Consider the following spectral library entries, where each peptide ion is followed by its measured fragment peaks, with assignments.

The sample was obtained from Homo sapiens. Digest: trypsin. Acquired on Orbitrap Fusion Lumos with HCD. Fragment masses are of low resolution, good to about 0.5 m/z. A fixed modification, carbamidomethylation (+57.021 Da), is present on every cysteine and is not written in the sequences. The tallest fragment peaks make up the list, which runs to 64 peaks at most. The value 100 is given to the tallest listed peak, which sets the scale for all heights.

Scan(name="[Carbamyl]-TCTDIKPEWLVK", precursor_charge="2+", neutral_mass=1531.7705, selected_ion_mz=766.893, peaks={
    129.14: (14, "y1-H2O"),
    130.12: 9,
    147.10: (22, "y1"),
    157.09: 7,
    159.10: (6, "immonium W"),
    243.14: 10,
    246.18: (24, "y2"),
    262.12: 15,
    287.13: (13, "b2-H2O"),
    305.11: (8, "b2"),
    315.21: 8,
    359.25: (10, "y3"),
    371.17: 7,
    375.27: 7,
    377.17: 9,
    427.28: 8,
    475.26: 6,
    478.27: 15,
    503.24: (8, "b4-H2O"),
    504.32: 17,
    521.24: (28, "b4"),
    526.26: 7,
    541.34: 8,
    545.40: (14, "y4"),
    591.34: 6,
    603.41: 10,
    609.37: 7,
    614.99: (13, "y10 2+"),
    625.41: 6,
    634.29: (8, "b5"),
    654.44: 18,
    657.86: 7,
    666.92: 7,
    675.35: 8,
    694.93: (25, "y11 2+"),
    695.39: 12,
    745.43: 100,
    745.93: 45,
    750.52: 17,
    753.53: (13, "y6-H2O"),
    757.92: (12, "prec-H2O 2+"),
    758.44: 59,
    758.94: 28,
    771.46: (58, "y6"),
    772.43: (13, "y6 iso1"),
    821.48: 7,
    878.51: 37,
    899.56: (42, "y7"),
    900.58: (11, "y7 iso1"),
    958.60: 7,
    979.52: 47,
    988.44: (11, "b8"),
    1012.60: (26, "y8"),
    1013.56: (8, "y8 iso1"),
    1057.61: 7,
    1107.58: 28,
    1127.66: (21, "y9"),
    1128.67: (7, "y9 iso1"),
    1174.50: (11, "b9"),
    1228.70: (22, "y10"),
    1229.69: (8, "y10 iso1"),
    1235.61: 10,
    1244.62: 9,
    1287.61: (12, "b10")
})
Probability correct: 85%

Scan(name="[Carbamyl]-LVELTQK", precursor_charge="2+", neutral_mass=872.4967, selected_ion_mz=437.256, peaks={
    115.10: 10,
    116.09: 2,
    129.08: (50, "a1"),
    130.08: 5,
    136.09: 3,
    143.06: 11,
    147.11: (5, "y1"),
    156.69: 2,
    157.06: (37, "b1"),
    158.05: 2,
    175.08: 6,
    185.15: 33,
    186.10: 4,
    201.13: 7,
    211.15: 8,
    212.10: 3,
    213.12: 13,
    214.16: 2,
    215.15: 3,
    229.12: 9,
    230.08: 6,
    239.14: 2,
    240.14: 3,
    243.07: 2,
    256.12: (14, "b2"),
    257.14: 7,
    258.13: (7, "y2-NH3"),
    275.17: (10, "y2"),
    288.27: 2,
    323.14: 2,
    325.17: 2,
    326.19: 3,
    342.17: 5,
    343.16: 3,
    359.19: 4,
    376.24: (19, "y3"),
    377.17: (2, "y3 iso1"),
    385.21: (4, "b3"),
    403.18: 5,
    404.23: 4,
    454.20: 3,
    471.29: (5, "y4-H2O"),
    472.30: 3,
    489.33: (22, "y4"),
    490.30: (3, "y4 iso1"),
    517.75: 2,
    518.27: 10,
    519.30: 11,
    599.22: 2,
    600.39: (16, "y5-H2O"),
    601.30: 7,
    617.37: 12,
    618.00: 3,
    618.36: (100, "y5"),
    618.87: 2,
    619.36: 20,
    645.41: 4,
    699.37: 4,
    700.44: 2,
    717.41: (59, "y6"),
    718.42: (16, "y6 iso1"),
    730.40: 7,
    731.45: 19,
    732.41: 4
})
Probability correct: 85%